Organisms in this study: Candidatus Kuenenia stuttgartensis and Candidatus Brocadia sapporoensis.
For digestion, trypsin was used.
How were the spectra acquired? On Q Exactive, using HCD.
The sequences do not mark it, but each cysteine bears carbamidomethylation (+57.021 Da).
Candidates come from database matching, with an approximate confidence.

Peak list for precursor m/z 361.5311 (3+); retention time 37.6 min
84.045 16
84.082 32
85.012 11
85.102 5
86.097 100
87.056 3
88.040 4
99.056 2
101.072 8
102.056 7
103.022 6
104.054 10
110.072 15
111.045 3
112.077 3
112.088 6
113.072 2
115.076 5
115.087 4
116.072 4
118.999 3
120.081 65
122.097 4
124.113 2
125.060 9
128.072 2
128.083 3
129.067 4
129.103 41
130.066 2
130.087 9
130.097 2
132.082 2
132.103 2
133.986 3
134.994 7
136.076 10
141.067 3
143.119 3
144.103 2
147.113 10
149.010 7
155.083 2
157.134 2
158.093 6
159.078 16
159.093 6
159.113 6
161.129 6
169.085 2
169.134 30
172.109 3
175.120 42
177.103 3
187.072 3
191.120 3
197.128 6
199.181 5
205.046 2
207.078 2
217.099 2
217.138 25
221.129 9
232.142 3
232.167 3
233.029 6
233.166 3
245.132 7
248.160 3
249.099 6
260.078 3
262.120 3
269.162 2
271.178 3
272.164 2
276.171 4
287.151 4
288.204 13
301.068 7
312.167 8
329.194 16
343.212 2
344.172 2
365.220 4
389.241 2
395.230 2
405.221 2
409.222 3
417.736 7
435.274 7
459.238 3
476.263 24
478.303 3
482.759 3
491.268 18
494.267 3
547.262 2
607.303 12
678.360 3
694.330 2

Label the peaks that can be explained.
84.045 (E-H2O immonium); 86.097 (L/I immonium); 87.056 (N immonium); 102.056 (E immonium); 112.088 (R-NH3 immonium); 120.081 (F immonium); 158.093 (y1-NH3); 175.120 (y1); 221.129 (a2); 271.178 (y2-NH3); 288.204 (y2); 405.221 (b3); 409.222 (y6-NH3++); 417.736 (y6++); 435.274 (y3); 482.759 (y7-NH3++); 491.268 (y7++); 547.262 (internal FRNE); 678.360 (y5)

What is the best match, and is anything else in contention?
TFRNEFLR - 0.99

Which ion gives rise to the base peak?
Ion L/I immonium is the peak at m/z 86.097: the immonium ion of leucine or isoleucine.

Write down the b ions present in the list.
b3.

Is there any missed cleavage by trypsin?
1, located after R3.